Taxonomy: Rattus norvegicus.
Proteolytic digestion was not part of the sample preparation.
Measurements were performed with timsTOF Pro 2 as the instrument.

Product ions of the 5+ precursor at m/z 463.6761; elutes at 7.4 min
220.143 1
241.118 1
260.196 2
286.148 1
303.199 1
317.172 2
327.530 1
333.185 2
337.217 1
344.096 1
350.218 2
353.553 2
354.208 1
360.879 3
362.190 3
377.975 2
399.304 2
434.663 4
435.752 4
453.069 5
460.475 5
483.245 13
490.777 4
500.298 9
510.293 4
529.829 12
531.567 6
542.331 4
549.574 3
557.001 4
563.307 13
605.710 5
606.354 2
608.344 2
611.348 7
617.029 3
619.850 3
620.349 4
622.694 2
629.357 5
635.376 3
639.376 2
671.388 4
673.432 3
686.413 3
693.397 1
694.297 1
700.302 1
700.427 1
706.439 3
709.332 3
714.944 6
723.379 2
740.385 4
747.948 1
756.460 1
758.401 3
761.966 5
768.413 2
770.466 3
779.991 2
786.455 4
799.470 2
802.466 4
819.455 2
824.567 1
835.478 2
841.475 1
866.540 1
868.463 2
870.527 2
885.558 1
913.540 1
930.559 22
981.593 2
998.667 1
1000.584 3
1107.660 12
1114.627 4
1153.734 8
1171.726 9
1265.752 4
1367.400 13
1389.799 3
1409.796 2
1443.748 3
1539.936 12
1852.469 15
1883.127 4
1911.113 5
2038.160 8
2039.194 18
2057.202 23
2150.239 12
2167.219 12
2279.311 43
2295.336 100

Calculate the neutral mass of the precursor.
(m/z − 1.00728) × 5 = 2313.344 Da.

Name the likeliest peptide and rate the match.
EKKDKEKKEIKKERKELK
Confidence: confident

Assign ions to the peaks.
2057.202 y16
930.559 y7
2039.194 y16-H2O
483.245 b4-H2O
563.307 b9-H2O++
2167.219 y17-H2O
529.829 y8++
2150.239 b17-H2O
1539.936 y12-NH3
1171.726 y9
500.298 y4-NH3
1153.734 y9-H2O
2038.160 b16-NH3
611.348 b5-H2O
714.944 y11++
629.357 b5
1911.113 y15-H2O
620.349 b10-NH3++
802.466 y6
542.331 KKER internal
740.385 b6-H2O
686.413 y16+++
758.401 b6
770.466 y12-NH3++
706.439 y11-NH3++
673.432 y5
619.850 b10-H2O++
868.463 b7-H2O
353.553 y8+++
260.196 y2
747.948 b12-H2O++
337.217 y5++
913.540 y7-NH3
241.118 b2-NH3

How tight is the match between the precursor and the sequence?
Taking 463.6822 as the calculated m/z, the error equals -13.1 ppm.

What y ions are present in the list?
y2, y5, y6, y7, y8, y9, y11 and y16.

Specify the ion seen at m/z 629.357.
That's b5 at m/z 629.357, in other words the first 5 residues (EKKDK), charge 1+.